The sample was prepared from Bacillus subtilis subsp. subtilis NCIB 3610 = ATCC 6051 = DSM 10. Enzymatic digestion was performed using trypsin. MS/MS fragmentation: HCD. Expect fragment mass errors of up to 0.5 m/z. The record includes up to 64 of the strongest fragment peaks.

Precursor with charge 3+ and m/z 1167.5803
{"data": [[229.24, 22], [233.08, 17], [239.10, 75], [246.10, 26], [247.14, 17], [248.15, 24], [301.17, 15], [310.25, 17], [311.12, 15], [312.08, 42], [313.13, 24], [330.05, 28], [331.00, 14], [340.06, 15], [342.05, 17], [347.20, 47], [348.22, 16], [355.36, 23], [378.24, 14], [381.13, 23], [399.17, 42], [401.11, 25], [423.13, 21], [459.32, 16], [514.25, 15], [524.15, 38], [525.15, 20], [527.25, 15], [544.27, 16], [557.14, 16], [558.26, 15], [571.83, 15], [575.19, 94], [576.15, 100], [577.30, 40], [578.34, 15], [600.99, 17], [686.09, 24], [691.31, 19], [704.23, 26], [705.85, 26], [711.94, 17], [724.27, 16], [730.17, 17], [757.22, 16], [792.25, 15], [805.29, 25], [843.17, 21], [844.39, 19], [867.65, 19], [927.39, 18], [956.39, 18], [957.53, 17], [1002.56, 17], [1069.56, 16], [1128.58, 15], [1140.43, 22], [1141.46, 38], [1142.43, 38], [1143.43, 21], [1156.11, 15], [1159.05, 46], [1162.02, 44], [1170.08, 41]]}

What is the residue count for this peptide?
31 residues.

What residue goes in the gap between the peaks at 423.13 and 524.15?
The step is 101.02; threonine (T) has residue mass 101.05 and matches it.

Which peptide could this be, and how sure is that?
HTAAYDALIADYLTDVVGEKEPEQFTVTFEK 98%

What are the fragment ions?
239.10  b(2)
310.25  b(3)
312.08  y(5)^2
330.05  b(6)^2
381.13  b(4)
423.13  y(3)
514.25  b(10)^2
524.15  y(4)
544.27  b(5)
571.83  b(11)^2
724.27  y(6)
730.17  b(7)
843.17  b(8) or y(22)-18^3
867.65  b(16)^2
956.39  b(9)
1128.58  y(9)
1142.43  b(11)
1143.43  b(11) iso1